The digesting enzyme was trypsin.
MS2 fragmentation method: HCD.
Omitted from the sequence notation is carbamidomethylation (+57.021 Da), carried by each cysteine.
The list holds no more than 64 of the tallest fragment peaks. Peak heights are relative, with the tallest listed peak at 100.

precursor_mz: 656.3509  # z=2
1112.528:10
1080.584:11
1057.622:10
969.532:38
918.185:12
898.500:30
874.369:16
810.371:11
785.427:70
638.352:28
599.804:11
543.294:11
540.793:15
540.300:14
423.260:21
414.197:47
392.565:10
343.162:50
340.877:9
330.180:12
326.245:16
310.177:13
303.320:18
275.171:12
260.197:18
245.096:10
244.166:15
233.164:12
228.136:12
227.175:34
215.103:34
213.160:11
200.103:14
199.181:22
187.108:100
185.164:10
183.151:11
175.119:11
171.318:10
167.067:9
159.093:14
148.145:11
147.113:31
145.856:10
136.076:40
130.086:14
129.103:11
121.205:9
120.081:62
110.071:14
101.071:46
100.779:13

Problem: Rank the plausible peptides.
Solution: {"DVQAIFSQYLK": 0.99}

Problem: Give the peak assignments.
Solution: 187.108 (a2), 785.427 (y6), 120.081 (imm. F), 343.162 (b3), 414.197 (b4), 101.071 (imm. Q), 136.076 (imm. Y), 969.532 (y8), 215.103 (b2), 147.113 (y1), 898.500 (y7), 638.352 (y5), 423.260 (y3), 260.197 (y2), 540.793 (y9-NH3^2), 130.086 (y1-NH3), 200.103 (int(QA)), 540.300 (y9-H2O^2), 228.136 (int(VQ)), 1080.584 (y9-NH3), 129.103 (y1-H2O)

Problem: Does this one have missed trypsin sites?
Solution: None.

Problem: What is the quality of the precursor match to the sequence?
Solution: The calculated m/z equals 656.3508; accordingly, the error equals +0.1 ppm.

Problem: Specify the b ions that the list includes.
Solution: b2, b3 and b4.

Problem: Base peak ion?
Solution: m/z 187.108 is due to a2, that is, the first 2 residues (DV), charge 1+, minus CO.